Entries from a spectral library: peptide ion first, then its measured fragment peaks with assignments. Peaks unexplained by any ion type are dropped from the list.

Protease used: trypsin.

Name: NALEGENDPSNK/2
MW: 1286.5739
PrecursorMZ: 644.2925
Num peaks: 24
129.10 4 y1-H2O
186.09 23 b2
215.14 6 internal LE-CO
243.14 12 internal LE
261.16 10 y2
271.18 6 a3
281.16 6 b3-H2O
282.15 9 b3-NH3
299.17 48 b3
348.18 4 y3
416.14 4 internal GEND
427.22 5 y4-H2O
428.22 19 b4
445.24 100 y4
560.27 8 y5
657.29 6 y6-NH3
674.32 6 y6
785.34 4 y7-H2O
843.34 10 b8
860.37 66 y8
972.41 13 y9-NH3
989.43 68 y9
1102.50 9 y10
1287.58 9 precursor
Probability: 0.99